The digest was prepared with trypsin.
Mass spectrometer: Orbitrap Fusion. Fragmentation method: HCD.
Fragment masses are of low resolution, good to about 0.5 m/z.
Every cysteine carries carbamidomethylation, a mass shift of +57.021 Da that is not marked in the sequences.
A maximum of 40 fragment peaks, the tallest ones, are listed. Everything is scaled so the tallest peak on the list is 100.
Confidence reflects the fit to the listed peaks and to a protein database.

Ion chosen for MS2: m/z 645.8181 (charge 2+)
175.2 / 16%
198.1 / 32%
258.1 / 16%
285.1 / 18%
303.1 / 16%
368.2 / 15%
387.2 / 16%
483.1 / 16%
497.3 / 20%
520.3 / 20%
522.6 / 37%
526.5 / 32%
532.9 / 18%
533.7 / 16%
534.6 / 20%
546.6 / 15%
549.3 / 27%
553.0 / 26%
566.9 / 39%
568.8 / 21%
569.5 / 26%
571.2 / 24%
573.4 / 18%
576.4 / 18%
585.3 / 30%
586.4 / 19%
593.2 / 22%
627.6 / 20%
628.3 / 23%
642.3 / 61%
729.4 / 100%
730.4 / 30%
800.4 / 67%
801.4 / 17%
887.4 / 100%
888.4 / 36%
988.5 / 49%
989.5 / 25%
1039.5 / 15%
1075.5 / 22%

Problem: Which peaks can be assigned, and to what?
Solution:
ion	m/z
y1	175.2
b3-H2O	198.1
b4-H2O	285.1
b4	303.1
b5-NH3	387.2
y5	585.3
y6	642.3
y7	729.4
y7 13C	730.4
y8	800.4
y8 13C	801.4
y9	887.4
y9 13C	888.4
y10	988.5
y10 13C	989.5
y11	1075.5

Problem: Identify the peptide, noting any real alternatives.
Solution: GSASTSASGPEAIR
Conf.: 99%
Could also be: nothing close

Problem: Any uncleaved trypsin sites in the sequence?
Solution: None were missed.

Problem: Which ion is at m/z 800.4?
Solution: The peak at m/z 800.4 comes from y8, that is, the last 8 residues (ASGPEAIR), charge 1+.

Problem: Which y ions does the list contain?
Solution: y1, y5, y6, y7, y8, y9, y10 and y11.